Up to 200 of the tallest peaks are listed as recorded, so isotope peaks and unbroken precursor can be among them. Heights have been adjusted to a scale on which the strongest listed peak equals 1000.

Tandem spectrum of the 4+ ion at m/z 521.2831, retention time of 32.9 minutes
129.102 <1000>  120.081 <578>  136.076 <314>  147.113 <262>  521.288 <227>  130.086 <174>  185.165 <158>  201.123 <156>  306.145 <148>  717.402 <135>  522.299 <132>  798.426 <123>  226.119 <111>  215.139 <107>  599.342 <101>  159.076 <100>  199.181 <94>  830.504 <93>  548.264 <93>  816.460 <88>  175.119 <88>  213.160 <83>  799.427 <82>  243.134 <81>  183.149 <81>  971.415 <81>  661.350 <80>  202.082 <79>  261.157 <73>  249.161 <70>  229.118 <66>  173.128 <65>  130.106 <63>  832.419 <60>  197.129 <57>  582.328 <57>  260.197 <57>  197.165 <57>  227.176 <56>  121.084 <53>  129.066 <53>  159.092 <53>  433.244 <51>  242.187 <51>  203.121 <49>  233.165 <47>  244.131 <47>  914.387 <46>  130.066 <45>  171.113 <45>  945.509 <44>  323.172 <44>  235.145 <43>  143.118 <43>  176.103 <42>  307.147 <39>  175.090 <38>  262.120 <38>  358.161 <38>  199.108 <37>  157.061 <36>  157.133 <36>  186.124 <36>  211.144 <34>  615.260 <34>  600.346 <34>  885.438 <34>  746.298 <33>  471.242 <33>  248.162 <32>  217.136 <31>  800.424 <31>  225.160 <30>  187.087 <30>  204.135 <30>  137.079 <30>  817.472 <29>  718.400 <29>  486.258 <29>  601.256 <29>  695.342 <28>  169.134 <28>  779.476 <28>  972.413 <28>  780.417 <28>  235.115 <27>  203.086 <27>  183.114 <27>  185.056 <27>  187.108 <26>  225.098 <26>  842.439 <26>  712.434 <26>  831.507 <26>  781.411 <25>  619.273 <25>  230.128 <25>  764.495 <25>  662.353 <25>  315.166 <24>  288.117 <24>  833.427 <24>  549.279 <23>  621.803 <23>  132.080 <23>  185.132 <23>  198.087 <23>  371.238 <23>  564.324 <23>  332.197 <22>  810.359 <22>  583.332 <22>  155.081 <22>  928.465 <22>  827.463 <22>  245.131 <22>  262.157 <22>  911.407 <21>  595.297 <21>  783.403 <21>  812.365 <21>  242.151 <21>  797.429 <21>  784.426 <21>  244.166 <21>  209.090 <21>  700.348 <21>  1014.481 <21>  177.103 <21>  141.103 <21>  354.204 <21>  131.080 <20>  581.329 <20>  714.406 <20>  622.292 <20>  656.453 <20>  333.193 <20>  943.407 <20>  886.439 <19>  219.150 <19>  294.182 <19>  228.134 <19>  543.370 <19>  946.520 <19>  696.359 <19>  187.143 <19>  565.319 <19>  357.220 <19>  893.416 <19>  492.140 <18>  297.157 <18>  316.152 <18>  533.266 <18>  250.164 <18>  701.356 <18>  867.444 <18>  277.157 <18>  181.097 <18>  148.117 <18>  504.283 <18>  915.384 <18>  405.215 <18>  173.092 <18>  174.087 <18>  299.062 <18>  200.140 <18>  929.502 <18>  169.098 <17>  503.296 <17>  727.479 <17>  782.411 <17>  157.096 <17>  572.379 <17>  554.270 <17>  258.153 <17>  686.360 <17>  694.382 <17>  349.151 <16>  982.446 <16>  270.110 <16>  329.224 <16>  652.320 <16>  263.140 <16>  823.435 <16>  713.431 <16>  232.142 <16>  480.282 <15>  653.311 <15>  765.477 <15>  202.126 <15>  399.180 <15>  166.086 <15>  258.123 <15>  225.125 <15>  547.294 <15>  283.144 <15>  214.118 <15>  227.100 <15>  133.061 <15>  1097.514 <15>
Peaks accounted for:
147.113: y1 +K
261.157: y2 +N
131.080: y2^2
332.197: y3 +A
433.244: y4 +T
548.264: y5 +D
661.350: y6 +I
798.426: y7 +H
885.438: y8 +S
1014.481: y9 +E
621.803: y11^2 +DL
242.187: b2 +KL
599.342: b5 +ELD
712.434: b6 +L
129.102: y1-H2O
130.086: y1-NH3
244.131: y2-NH3
315.166: y3-NH3
780.417: y7-H2O
867.444: y8-H2O
225.160: b2-NH3
354.204: b3-NH3
581.329: b5-H2O
521.288: precursor^4
130.106: y1-H2O iso1
148.117: y1 iso1
600.346: b5 iso1
662.353: y6 iso1
713.431: b6 iso1
799.427: y7 iso1
800.424: y7 iso2
886.439: y8 iso1
Sequences that fit: {"KLELDLKDLESHIDTANK": "99%"}
Molecular formula: C90H152N24O32; Error: +1.4 ppm; Bond coverage: 13 of 17; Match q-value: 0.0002; Observed mass: 2081.103 Da

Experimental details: Sample organism: Gallus gallus. Culture cell pellets washed in PBS, lysed in SDS buffer, SDS-PAGE with in-gel trypsin digestion, C18 stage-tip cleanup; label-free LC-MS/MS on Orbitrap; protein-SIP analysis with Sipros4. Experimental condition: material: enrichment culture cell pellet from caecal digesta; treatment: 13C-labelled myo-inositol, 1 mM; dose: 1 mM; time: 8 hour incubation; medium: anaerobic minimal medium, 39 °C. Enzyme: trypsin. Note that the data were acquired on Q Exactive HF with HCD fragmentation.